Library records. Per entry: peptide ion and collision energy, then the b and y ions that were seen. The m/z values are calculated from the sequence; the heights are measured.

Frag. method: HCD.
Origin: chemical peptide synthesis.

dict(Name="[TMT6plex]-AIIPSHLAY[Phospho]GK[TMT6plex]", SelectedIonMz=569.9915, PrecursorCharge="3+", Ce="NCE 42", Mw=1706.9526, mzs=np.array([301.21, 374.19, 376.28, 414.29, 424.76, 430.73, 433.30, 481.31, 499.26, 516.82, 527.38, 591.30, 624.43, 676.33, 711.46, 747.36, 848.52, 860.45, 1181.59]), intensities=np.array([230, 70, 180, 680, 180, 20, 360, 30, 50, 20, 1000, 20, 50, 260, 680, 510, 30, 180, 10]), ann=["b1", "y4^2+", "y1", "b2", "b6^2+", "y5^2+", "y2", "b7^2+", "y6^2+", "b8^2+", "b3", "y8^2+", "b4", "y3", "b5", "y4", "b6", "y5", "y8"])

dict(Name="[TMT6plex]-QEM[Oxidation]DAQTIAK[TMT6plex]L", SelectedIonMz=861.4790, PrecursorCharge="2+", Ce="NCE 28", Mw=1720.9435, mzs=np.array([358.23, 487.27, 489.36, 560.40, 634.31, 673.48, 749.33, 774.53, 795.93, 902.59, 948.43, 973.62, 1049.48, 1088.65, 1162.56, 1233.60, 1235.69, 1364.73]), intensities=np.array([270, 270, 230, 340, 40, 130, 420, 160, 1000, 100, 100, 530, 40, 80, 90, 80, 70, 70]), ann=["b1", "b2", "y2", "y3", "b3", "y4", "b4", "y5", "b10^2+", "y6", "b6", "y7", "b7", "y8", "b8", "b9", "y9", "y10"])

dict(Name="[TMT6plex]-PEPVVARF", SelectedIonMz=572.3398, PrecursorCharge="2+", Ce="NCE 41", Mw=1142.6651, mzs=np.array([166.09, 322.19, 393.22, 456.27, 489.80, 492.29, 553.32, 652.39, 688.41, 751.46, 817.46]), intensities=np.array([100, 60, 70, 750, 60, 50, 300, 1000, 810, 410, 50]), ann=["y1", "y2", "y3", "b2", "b7^2+", "y4", "b3", "b4", "y6", "b5", "y7"])

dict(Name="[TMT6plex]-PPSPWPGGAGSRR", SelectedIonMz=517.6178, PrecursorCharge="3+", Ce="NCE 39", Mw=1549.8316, mzs=np.array([175.12, 302.17, 327.22, 330.68, 331.22, 379.21, 424.28, 475.27, 511.31, 520.77, 603.33, 608.36, 612.82, 660.35, 757.41, 794.44, 1040.54]), intensities=np.array([380, 20, 90, 20, 20, 250, 20, 20, 1000, 10, 30, 10, 10, 90, 170, 80, 20]), ann=["y1", "y6^2+", "b1", "y7^2+", "y2", "y8^2+", "b2", "y4", "b3", "y10^2+", "y6", "b4", "y12^2+", "y7", "y8", "b5", "y10"])

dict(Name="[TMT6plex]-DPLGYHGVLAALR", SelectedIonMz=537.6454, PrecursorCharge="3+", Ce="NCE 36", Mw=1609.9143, mzs=np.array([175.12, 288.20, 345.20, 359.24, 418.76, 430.28, 442.25, 456.74, 485.25, 500.29, 528.80, 534.79, 543.36, 555.33, 585.34, 591.33, 612.36, 626.85, 633.87, 642.43, 662.37, 699.45, 775.42, 836.51, 1056.59]), intensities=np.array([190, 20, 420, 60, 410, 180, 80, 260, 490, 20, 30, 170, 390, 90, 20, 80, 610, 60, 110, 210, 30, 1000, 550, 120, 20]), ann=["y1", "y2", "b1", "y3", "y8^2+", "y4", "b2", "b6^2+", "b7^2+", "y9^2+", "y10^2+", "b8^2+", "y5", "b3", "y11^2+", "b9^2+", "b4", "b10^2+", "y12^2+", "y6", "b11^2+", "y7", "b5", "y8", "y10"])

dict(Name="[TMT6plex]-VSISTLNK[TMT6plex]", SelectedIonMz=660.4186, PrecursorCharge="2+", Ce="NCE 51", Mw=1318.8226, mzs=np.array([329.24, 376.28, 416.27, 490.32, 529.35, 603.40, 616.39, 704.45, 717.43, 791.48]), intensities=np.array([890, 360, 1000, 180, 250, 60, 280, 30, 70, 30]), ann=["b1", "y1", "b2", "y2", "b3", "y3", "b4", "y4", "b5", "y5"])

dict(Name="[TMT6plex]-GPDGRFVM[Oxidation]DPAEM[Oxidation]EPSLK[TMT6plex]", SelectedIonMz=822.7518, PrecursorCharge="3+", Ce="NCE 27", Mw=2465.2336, mzs=np.array([337.23, 376.28, 499.27, 610.80, 623.83, 673.44, 759.37, 897.41, 984.49, 1246.66]), intensities=np.array([43, 64, 170, 1000, 21, 170, 64, 43, 43, 106]), ann=["y4^2+", "y1", "b3", "b9^2+", "y9^2+", "y4", "b12^2+", "b14^2+", "y15^2+", "y9"])

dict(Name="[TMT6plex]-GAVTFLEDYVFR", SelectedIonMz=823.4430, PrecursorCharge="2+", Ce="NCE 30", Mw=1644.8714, mzs=np.array([175.12, 287.19, 322.19, 358.23, 421.26, 457.30, 558.34, 584.32, 699.35, 705.41, 818.50, 828.39, 941.47, 947.54, 1062.57, 1088.54, 1189.59, 1225.63, 1288.66, 1324.70, 1471.77]), intensities=np.array([290, 120, 60, 260, 40, 310, 200, 1000, 190, 220, 160, 60, 50, 130, 600, 90, 150, 110, 50, 60, 50]), ann=["y1", "b1", "y2", "b2", "y3", "b3", "b4", "y4", "y5", "b5", "b6", "y6", "y7", "b7", "b8", "y8", "y9", "b9", "y10", "b10", "b11"])

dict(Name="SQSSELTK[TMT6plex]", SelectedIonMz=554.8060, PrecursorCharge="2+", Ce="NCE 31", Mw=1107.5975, mzs=np.array([216.10, 303.13, 376.28, 390.16, 477.32, 590.41, 719.45, 806.48, 893.51]), intensities=np.array([760, 210, 460, 40, 1000, 680, 360, 380, 960]), ann=["b2", "b3", "y1", "b4", "y2", "y3", "y4", "y5", "y6"])